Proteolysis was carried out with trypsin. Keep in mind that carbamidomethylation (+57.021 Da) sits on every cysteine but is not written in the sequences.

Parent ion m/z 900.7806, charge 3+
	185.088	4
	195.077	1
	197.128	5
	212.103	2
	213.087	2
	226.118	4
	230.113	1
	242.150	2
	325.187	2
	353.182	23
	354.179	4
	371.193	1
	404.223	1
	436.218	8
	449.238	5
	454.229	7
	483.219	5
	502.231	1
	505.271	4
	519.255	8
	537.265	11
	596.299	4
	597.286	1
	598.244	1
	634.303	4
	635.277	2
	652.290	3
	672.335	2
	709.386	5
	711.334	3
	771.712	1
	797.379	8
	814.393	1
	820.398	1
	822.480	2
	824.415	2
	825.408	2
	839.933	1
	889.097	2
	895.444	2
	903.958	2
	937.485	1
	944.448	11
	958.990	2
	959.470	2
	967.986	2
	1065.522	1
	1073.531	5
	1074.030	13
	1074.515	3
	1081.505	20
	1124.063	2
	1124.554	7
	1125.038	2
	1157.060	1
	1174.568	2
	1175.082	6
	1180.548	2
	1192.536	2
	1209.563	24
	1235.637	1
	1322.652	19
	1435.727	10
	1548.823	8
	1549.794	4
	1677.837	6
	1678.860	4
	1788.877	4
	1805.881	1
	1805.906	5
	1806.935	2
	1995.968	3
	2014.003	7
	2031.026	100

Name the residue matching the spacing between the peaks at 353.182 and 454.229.
The peaks are 101.047 apart, matching threonine (T) with residue mass 101.048.

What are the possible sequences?
[Gln->pyro-Glu]-QLQTTDPQQELLIQHFYETSAAR
Reliability: 0.99

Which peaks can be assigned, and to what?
{"404.223": "y4", "505.271": "y5", "634.303": "y6", "797.379": "y7", "944.448": "y8", "1081.505": "y9", "1209.563": "y10", "1322.652": "y11", "1435.727": "y12", "1548.823": "y13", "1677.837": "y14", "1805.906": "y15", "2031.026": "y17", "1073.531": "y18²⁺", "1124.063": "y19²⁺", "1174.568": "y20²⁺", "353.182": "b3", "454.229": "b4", "1192.536": "y10-NH3", "1788.877": "y15-NH3", "958.990": "y16-NH3²⁺", "2014.003": "y17-NH3", "436.218": "b4-H2O", "537.265": "b5-H2O", "652.290": "b6-H2O", "197.128": "a2", "325.187": "a3", "212.103": "internal QT-H2O", "213.087": "internal DP", "226.118": "internal PQ", "230.113": "internal QT", "242.150": "internal LQ", "354.179": "internal PQQ", "371.193": "internal QEL", "483.219": "internal PQQE", "596.299": "internal PQQEL", "709.386": "internal PQQELL"}

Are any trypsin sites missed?
No missed sites.

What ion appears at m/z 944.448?
The signal at m/z 944.448 corresponds to y8, namely the last 8 residues (FYETSAAR), charge 1+.

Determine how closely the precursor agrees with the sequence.
Calculated m/z: 900.7803; error: +0.3 ppm.

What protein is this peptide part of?
Serine/threonine-protein phosphatase 4 regulatory subunit 3-like central domain-containing protein (SMACR_00966, A0A8S8ZWP2), residues 489 to 511.